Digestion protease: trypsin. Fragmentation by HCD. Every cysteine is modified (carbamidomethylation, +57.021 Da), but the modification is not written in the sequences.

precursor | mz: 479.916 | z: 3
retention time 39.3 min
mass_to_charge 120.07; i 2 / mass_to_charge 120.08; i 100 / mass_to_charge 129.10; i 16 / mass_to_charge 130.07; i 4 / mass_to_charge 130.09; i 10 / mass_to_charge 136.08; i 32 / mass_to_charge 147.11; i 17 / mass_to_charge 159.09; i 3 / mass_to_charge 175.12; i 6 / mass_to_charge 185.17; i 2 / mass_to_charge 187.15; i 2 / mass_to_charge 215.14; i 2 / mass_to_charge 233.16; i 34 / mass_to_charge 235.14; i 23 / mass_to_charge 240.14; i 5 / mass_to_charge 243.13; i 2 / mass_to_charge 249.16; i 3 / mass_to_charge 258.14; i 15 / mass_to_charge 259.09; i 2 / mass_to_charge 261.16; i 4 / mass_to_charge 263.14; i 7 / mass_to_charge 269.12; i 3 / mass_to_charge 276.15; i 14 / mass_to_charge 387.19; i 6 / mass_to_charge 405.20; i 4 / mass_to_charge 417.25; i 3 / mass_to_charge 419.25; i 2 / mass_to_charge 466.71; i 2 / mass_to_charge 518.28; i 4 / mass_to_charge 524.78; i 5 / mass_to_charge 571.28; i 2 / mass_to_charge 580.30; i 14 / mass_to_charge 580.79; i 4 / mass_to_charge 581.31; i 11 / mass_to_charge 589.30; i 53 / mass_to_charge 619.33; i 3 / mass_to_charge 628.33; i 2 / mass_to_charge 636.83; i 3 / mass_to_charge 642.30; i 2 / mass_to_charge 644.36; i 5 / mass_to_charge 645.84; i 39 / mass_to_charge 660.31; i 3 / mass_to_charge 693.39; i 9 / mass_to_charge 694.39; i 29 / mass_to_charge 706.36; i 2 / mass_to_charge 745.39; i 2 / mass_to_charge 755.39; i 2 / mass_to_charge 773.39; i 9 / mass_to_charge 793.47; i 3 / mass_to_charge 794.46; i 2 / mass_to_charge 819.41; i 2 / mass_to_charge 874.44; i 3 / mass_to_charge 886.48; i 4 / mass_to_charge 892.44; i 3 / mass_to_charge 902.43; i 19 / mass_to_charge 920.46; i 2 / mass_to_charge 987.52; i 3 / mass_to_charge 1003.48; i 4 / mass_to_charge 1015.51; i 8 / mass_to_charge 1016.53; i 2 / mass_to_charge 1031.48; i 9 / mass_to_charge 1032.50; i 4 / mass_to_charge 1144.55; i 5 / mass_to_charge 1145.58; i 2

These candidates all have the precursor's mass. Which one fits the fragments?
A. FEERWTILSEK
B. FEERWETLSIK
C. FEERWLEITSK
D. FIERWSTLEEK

The answer is D. Looking at matched b and y ions, we get 4 for A, 3 for B, 3 for C and 13 for D.

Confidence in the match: 0.99
Matched peaks: 147.11: y1, 276.15: y2, 405.20: y3, 518.28: y4, 619.33: y5, 706.36: y6, 892.44: y7, 524.78: y8^2, 589.30: y9^2, 645.84: y10^2, 261.16: b2, 819.41: b6, 920.46: b7, 129.10: y1-H2O, 130.09: y1-NH3, 258.14: y2-H2O, 387.19: y3-H2O, 874.44: y7-H2O, 580.30: y9-H2O^2, 580.79: y9-NH3^2, 636.83: y10-H2O^2, 1016.53: b8-NH3, 233.16: a2, 187.15: int TL-CO, 215.14: int TL, 243.13: int IE, 259.09: int EE, 120.08: F immonium, 159.09: W immonium